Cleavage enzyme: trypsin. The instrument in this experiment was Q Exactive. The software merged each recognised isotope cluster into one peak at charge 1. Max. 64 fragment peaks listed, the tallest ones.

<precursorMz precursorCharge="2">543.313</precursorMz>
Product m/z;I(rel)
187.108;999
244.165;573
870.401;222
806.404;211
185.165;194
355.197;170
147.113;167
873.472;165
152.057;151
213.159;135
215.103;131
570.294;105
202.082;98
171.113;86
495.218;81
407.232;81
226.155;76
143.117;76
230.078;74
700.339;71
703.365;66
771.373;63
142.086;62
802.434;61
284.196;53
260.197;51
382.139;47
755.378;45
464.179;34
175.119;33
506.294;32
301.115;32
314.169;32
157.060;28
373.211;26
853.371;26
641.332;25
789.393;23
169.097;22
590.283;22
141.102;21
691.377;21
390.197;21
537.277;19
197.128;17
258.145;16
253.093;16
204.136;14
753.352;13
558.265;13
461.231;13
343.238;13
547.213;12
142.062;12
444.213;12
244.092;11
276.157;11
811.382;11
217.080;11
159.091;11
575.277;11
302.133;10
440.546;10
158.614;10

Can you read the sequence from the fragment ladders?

The uncharged mass of the precursor at m/z 543.313 (2+) is 1084.611 Da.

y ions in order from the C-terminus, measured from water plus a proton (19.018):
y1 147.113: +128.095 = K
y2 276.157: +129.044 = E
y3 390.197: +114.040 = N
y4 461.231: +71.034 = A
y5 590.283: +129.052 = E
y6 703.365: +113.082 = L/I
y7 802.434: +99.069 = V
y8 873.472: +71.038 = A
Difference between MH+ and the last y ion: 212.15 = tentatively L/I + V, order unknown

b ions: N-terminus first, starting mass one proton (1.007):
b2 213.159: +212.152 = tentatively L/I + V, order unknown
b3 284.196: +71.037 = A

These steps get as far as <gap 212.152>AVLEANEK, leaving the gaps open. Read L as L or I.

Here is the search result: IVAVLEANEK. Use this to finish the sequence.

Gap 212.152 -> IV (212.152)
Its calculated mass is 1084.613 Da, and the precursor gives 1084.611.

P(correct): 99%
Peaks accounted for: y1 147.113, a2 185.165, b2 213.159, y2-18 258.145, y2 276.157, b3 284.196, y3 390.197, y4-17 444.213, y4 461.231, y5 590.283, y6 703.365, y7 802.434, y8 873.472